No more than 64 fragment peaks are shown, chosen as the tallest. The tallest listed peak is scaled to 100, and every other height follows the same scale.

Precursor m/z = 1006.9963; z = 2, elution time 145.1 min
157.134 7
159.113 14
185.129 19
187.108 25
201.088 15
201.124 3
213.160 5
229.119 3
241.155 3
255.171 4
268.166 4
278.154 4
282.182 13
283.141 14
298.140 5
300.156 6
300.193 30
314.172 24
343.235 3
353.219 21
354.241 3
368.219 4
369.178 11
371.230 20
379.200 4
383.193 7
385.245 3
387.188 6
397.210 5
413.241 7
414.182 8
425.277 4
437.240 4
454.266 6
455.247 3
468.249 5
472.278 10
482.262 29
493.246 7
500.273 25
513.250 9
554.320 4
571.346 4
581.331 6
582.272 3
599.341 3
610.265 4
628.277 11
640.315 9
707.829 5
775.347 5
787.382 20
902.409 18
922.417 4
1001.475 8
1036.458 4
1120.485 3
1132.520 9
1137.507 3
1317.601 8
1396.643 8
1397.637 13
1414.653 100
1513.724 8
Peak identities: y2 +MK at 278.154, y3 +T at 379.200, y4 +N at 493.246, y5 +F at 640.315, y6 +F at 787.382, y7 +D at 902.409, y8 +V at 1001.475, y9 +M at 1132.520, y11 +GQ at 1317.601, y12 +P at 1414.653, y12++ at 707.829, y13 +V at 1513.724, b2 +SV at 187.108, b3 +L at 300.193, b4 +A at 371.230, b5 +E at 500.273, b6 +V at 599.341, y12-H2O at 1396.643, y12-NH3 at 1397.637, b3-H2O at 282.182, b4-H2O at 353.219, b5-H2O at 482.262, b6-H2O at 581.331, a2 at 159.113, a4 at 343.235, a5 at 472.278, a6 at 571.346, internal LA-CO at 157.134, internal LA at 185.129, internal AE at 201.088, internal EV-CO at 201.124, internal VL at 213.160, internal EV at 229.119, internal PGQ at 283.141, internal AEV at 300.156, internal LAE at 314.172, internal EVPG at 383.193, internal AEVP at 397.210, internal VLAE at 413.241, internal PGQM at 414.182, internal PGQMV at 513.250, internal PGQMVD at 628.277
Interpretation: SVLAEVPGQMVDFFNTMK
Chance of being right: 0.99
Chemical formula: C90H141N21O27S2 | Theoretical neutral mass: 2011.9747 Da | Precursor error: +1.7 ppm | Intensity explained: 86% | Cleavages seen: 14 of 17 | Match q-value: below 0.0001 | Order not fixed by the main ion series: S1-V2, G8-Q9, M17-K18

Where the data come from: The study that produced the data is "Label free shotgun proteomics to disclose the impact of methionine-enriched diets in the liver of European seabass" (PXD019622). organism=Dicentrarchus labrax. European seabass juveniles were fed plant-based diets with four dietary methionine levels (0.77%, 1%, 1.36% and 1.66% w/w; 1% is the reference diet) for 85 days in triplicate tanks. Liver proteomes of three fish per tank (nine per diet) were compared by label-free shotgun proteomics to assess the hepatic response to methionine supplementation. Sample details: material: liver; time: 85 days of feeding. The peptides result from digestion with trypsin. Spectrometer: Q Exactive.